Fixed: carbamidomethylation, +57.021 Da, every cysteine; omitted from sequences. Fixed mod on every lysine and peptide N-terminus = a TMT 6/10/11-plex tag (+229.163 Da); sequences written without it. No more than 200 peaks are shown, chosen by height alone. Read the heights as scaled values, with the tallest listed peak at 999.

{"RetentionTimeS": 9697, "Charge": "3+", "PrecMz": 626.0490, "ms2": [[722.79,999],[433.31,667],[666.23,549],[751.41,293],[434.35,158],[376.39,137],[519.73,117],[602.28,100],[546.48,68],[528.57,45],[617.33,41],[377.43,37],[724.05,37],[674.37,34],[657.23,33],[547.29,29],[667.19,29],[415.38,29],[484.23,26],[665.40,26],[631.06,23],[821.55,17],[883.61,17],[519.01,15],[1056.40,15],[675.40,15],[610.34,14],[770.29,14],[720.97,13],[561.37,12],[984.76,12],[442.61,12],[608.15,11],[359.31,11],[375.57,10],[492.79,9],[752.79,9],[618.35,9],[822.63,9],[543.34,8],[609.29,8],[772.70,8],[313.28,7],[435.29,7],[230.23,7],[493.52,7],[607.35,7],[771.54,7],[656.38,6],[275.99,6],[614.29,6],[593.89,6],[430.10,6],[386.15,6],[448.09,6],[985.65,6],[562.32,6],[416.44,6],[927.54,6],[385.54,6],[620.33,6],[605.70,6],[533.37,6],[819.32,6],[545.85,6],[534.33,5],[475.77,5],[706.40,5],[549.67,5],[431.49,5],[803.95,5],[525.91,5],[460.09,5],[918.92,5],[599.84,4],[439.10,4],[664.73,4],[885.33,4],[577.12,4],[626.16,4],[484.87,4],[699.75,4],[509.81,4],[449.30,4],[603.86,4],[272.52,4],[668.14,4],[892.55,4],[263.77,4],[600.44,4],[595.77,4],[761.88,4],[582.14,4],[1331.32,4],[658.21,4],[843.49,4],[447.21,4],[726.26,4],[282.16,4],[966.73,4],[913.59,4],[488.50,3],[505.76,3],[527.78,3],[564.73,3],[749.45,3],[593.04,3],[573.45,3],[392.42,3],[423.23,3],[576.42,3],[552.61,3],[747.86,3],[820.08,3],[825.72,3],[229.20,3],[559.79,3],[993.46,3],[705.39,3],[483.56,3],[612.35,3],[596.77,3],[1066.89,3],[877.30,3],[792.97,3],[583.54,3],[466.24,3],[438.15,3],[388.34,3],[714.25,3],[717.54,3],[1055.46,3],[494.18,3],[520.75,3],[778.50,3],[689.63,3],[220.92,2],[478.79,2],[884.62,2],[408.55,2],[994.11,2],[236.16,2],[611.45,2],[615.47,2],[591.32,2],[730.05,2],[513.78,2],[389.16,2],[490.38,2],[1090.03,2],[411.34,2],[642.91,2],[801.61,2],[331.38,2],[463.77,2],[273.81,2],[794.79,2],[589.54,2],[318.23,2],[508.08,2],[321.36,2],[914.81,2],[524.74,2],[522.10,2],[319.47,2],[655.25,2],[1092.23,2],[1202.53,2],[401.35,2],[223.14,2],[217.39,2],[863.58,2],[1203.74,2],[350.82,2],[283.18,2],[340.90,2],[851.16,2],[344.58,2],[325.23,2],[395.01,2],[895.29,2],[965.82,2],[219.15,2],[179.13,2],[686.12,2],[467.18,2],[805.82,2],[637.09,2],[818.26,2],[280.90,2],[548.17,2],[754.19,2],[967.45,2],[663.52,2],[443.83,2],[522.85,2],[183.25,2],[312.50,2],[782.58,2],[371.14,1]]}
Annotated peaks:
376.39 y1 +K
433.31 y2 +G
546.48 y3 +L
617.33 y4 +A
674.37 y5 +G
724.05 y12²⁺
602.28 b9²⁺
666.23 b11²⁺ +GA
722.79 b12²⁺ +L
751.41 b13²⁺ +G
415.38 y2-H2O
519.73 b8-H2O²⁺
377.43 y1+i
416.44 y2-H2O+i
434.35 y2+i
547.29 y3+i
618.35 y4+i
675.40 y5+i
Assignment: EALNILTAFGALGK (99%)
Chemical formula: C81[13C]8H148N18[15N]2O23; Mass error: +0.9 ppm; Explained intensity: 78%; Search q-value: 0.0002; Protein's organism: Paratrimastix pyriformis; Neutral mass: 1875.125 Da; Residues whose order the peaks leave open: E1-A2, L3-F9

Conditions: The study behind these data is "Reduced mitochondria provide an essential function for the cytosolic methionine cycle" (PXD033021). The sample originates from Paratrimastix pyriformis. Experimental condition: material: cells; tmt channels: differential centrifugation subcellular fractions (LOPIT). Protease: trypsin. Instrument: Orbitrap Fusion (fragmentation by CID). Fragment m/z values are accurate only to about 0.5.